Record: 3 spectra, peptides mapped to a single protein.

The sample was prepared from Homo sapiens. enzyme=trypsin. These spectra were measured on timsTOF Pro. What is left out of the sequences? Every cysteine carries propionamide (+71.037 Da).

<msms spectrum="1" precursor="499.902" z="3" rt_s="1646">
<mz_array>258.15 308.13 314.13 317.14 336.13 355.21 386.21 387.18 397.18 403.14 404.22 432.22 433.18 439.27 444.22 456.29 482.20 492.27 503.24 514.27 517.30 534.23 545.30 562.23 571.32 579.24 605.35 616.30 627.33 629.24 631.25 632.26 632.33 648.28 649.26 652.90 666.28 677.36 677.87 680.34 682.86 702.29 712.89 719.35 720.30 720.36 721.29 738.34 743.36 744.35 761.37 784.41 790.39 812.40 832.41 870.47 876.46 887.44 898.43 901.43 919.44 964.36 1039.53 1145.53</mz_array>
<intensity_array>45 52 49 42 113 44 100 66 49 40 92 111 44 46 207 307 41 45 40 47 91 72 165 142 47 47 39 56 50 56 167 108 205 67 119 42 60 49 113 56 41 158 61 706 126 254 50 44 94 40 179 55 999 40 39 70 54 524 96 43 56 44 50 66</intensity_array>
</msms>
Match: QSHPESAEDLQEK
Certainty: 99%
Fragment matches: 632.33 is y5; 761.37 is y6; 562.23 is b5-17; 720.30 is b7-17; 649.26 is b6-17; 336.13 is b3-17; 386.21 is y3-18; 743.36 is y6-18; 404.22 is y3; 517.30 is y4; 648.28 is b6-18; 1145.53 is y10; 387.18 is y3-17; 666.28 is b6; 919.44 is y8; 314.13 is internal PES; 258.15 is y2-18; 433.18 is b4-17; 964.36 is b9-17; 901.43 is y8-18; 744.35 is y6-17; 403.14 is internal SAED; 832.41 is y7

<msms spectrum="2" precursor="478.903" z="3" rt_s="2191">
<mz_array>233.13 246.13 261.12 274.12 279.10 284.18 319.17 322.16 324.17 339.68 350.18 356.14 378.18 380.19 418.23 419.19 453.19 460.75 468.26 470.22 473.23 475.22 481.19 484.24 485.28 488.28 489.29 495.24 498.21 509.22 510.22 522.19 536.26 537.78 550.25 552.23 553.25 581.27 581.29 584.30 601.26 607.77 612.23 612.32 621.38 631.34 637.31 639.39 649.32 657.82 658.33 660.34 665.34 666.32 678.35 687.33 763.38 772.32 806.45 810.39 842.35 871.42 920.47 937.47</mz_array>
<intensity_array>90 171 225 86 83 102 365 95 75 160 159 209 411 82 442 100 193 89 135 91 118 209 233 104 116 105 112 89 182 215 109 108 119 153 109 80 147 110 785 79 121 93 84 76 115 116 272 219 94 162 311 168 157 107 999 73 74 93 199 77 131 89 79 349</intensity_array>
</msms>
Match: CVSHMKPYVDGK
Certainty: 99%
Fragment matches: 678.35 is y6; 581.29 is y5; 418.23 is y4; 319.17 is y3; 937.47 is y8; 261.12 is internal PY; 356.14 is internal SHM; 475.22 is internal PYVD; 806.45 is y7; 498.21 is b4; 246.13 is a2; 660.34 is y6-18; 339.68 is y6^2+; 537.78 is y9^2+; 473.23 is prec-17^3+; 550.25 is b9-17^2+; 488.28 is internal KPYV; 484.24 is internal SHMK; 419.19 is b7-17^2+; 607.77 is b10-17^2+; 470.22 is a4; 233.13 is internal PY-28; 274.12 is b2; 920.47 is y8-17; 324.17 is internal VSH

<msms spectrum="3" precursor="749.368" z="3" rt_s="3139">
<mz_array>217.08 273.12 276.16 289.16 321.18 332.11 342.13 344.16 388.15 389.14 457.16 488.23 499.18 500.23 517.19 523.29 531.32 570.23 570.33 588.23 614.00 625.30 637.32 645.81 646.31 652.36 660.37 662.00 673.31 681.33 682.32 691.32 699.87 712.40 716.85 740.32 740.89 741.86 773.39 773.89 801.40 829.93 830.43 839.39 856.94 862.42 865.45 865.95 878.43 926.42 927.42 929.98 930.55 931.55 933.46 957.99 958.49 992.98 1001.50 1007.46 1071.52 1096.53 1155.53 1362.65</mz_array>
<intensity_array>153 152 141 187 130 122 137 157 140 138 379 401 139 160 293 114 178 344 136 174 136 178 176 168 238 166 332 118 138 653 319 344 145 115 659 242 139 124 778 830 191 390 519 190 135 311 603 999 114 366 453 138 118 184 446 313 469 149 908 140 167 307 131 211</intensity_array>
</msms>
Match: DESGQALLAAGHYASDEVREK
Certainty: 99%
Fragment matches: 865.95 is y16^2+ isotope; 1001.50 is y19^2+; 773.39 is y14^2+; 716.85 is y13^2+; 681.33 is y12^2+; 865.45 is y16^2+; 830.43 is y15^2+ isotope; 958.49 is y18^2+ isotope; 933.46 is y8; 829.93 is y15^2+; 660.37 is y5; 957.99 is y18^2+; 862.42 is y7; 1096.53 is y9; 517.19 is b5; 646.31 is y11^2+ isotope; 531.32 is y4; 588.23 is b6; 645.81 is y11^2+; 344.16 is internal SGQA; 217.08 is a2; 273.12 is internal SGQ; 992.98 is y19-17^2+; 499.18 is b5-18; 389.14 is b4; 856.94 is y16-17^2+; 332.11 is b3

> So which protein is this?
Spectrin alpha chain, non-erythrocytic 1 (SPTAN1, Q13813).